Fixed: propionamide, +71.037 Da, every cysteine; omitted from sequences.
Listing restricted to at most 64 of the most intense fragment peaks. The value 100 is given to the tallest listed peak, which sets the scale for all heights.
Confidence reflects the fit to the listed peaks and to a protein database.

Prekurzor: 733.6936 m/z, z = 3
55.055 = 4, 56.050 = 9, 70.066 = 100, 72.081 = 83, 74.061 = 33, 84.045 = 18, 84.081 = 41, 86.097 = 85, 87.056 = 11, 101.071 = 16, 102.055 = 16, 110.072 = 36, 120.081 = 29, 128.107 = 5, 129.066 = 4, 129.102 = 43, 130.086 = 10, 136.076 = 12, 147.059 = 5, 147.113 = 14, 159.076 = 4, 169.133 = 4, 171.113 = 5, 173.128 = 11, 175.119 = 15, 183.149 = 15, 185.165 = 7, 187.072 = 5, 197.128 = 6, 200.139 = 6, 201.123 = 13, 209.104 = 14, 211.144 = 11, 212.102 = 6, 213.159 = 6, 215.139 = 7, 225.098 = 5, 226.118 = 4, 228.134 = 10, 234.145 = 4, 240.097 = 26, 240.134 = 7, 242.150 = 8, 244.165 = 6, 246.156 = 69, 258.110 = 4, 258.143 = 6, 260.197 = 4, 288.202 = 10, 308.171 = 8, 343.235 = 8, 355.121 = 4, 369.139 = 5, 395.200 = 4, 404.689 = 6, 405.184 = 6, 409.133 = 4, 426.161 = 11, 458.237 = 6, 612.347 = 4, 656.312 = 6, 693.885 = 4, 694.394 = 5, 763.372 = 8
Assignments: y1 at 147.11, y1^2 at 74.06, y2 at 260.20, y5 at 612.35, b2 at 171.11, b3 at 308.17, b4 at 395.20, b6 at 656.31, y1-H2O at 129.10, y1-NH3 at 130.09, y13-H2O^2 at 763.37, internal EG-CO at 159.08, internal LS-CO at 173.13, internal PI-CO at 183.15, internal EG at 187.07, internal LS at 201.12, internal AH at 209.10, internal PI at 211.14, internal HS at 225.10, internal QL at 242.15, immonium P at 70.07, immonium V at 72.08, immonium E-H2O at 84.05, immonium K-NH3 at 84.08, immonium L/I at 86.10, immonium N at 87.06, immonium Q at 101.07, immonium E at 102.06, immonium H at 110.07, immonium F at 120.08
Peptide call: VAHSFNCTPIEGM[Oxidation]LSHQLK - very likely
Modifications: oxidation on M13
Formula: C95H151N27O29S2
Intensity explained: 69%
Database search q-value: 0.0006
Protein: Proliferation-associated protein 2G4 (PA2G4, Q9UQ80)
Organism: Homo sapiens
Neutral mass: 2198.059 Da
Stretches of unproven order: V1-A2, F5-N6, C7-L14, S15-Q17

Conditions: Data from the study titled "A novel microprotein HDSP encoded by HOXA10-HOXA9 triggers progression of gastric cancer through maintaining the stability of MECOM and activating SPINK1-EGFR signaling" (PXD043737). The material is from Homo sapiens. Protease for the digest: trypsin. Instrument and fragmentation method: Q Exactive HF, HCD.